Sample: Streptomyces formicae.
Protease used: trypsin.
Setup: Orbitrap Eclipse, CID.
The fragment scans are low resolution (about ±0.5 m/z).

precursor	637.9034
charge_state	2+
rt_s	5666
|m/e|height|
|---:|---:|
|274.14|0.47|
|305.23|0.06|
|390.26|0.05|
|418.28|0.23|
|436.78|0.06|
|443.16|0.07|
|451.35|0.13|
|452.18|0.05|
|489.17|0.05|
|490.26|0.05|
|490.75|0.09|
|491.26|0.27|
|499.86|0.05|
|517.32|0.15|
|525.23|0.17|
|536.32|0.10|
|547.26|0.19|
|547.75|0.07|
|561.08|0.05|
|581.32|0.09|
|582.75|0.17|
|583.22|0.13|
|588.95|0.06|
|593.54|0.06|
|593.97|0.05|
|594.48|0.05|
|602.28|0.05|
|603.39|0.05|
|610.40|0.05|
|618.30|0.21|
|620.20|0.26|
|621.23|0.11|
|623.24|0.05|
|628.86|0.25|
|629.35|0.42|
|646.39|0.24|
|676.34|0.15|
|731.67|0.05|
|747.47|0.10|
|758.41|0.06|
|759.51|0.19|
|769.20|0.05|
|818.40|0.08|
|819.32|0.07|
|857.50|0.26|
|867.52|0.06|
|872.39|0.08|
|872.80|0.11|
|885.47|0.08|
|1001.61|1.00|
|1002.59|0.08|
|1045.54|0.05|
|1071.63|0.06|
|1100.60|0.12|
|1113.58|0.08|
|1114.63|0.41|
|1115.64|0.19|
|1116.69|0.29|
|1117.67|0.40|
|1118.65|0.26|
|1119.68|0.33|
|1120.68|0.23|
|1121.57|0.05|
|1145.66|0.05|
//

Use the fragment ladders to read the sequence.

Since the precursor at m/z 637.9034 has charge 2+, its neutral mass is 1273.792 Da.

y series, C-terminal residue first, counted from water plus a proton (19.018):
y2 274.14: +255.12 = possibly R + V
y ion 629.35: +355.21 = a gap (residues unknown)
y ion 758.41: +129.06 = E
y ion 857.50: +99.09 = V
Difference between MH+ and the last y ion: 417.30 = L/I with the terminal +304.21

b ions, from the N-terminus, starting at a proton (1.007):
b1 418.28: +417.27 = L/I with the terminal +304.21
b2 517.32: +99.04 = V
b3 646.39: +129.07 = E
b4 759.51: +113.12 = L/I
b6 1001.61: +242.10 = possibly E + L/I, or N + Q
b7 1100.60: +98.99 = V
Difference between MH+ less water and the last b ion: 156.19 = R

Partial sequence: (+304.21)-LVEL[242.10]VR. L = Leu or Ile.

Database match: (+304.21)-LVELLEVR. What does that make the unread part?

The gap of 242.10 is LE, calculated 242.127.
Whole peptide: calculated 1273.793 Da, measured 1273.792.

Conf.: 0.99
Fragment matches: {"y2": 274.14, "a1": 390.26, "b1": 418.28, "b2": 517.32, "a3": 618.30, "precursor-H2O++": 628.86, "y5": 629.35, "b3": 646.39, "y6": 758.41, "b4": 759.51, "y7": 857.50, "b6": 1001.61, "b6 13C": 1002.59, "b7": 1100.60}